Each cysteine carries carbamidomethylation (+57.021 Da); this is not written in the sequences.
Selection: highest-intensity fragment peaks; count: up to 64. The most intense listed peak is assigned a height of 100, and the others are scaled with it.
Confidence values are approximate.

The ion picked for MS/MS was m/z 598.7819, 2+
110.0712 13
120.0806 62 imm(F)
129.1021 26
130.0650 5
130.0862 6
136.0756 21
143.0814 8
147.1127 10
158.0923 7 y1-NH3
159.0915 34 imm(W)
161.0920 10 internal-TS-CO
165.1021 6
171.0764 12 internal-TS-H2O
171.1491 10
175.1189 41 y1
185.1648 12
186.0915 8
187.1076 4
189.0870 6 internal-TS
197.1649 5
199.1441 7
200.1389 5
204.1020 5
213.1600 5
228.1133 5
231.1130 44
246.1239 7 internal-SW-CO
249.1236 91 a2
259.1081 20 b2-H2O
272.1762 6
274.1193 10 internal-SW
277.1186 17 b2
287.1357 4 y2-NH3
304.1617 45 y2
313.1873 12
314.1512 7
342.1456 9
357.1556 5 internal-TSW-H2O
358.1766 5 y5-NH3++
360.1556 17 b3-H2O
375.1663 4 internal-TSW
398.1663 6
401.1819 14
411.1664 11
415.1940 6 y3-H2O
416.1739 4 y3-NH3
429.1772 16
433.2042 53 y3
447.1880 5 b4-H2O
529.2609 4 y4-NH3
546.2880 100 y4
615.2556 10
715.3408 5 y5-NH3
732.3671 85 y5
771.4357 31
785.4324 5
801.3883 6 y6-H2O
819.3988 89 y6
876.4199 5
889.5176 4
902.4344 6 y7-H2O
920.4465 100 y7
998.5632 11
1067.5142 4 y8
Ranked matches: {"EFTSWIEER": "99%"}
PTMs: none
Chemical formula: C54H77N13O18
Calculated monoisotopic mass: 1195.5510 Da
Error: -1.4 ppm
Share of listed intensity explained: 71%
Stretches of unproven order: none

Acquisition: The proteins underwent trypsin digestion. Instrument used: Orbitrap Exploris 480. Fragmentation used: HCD.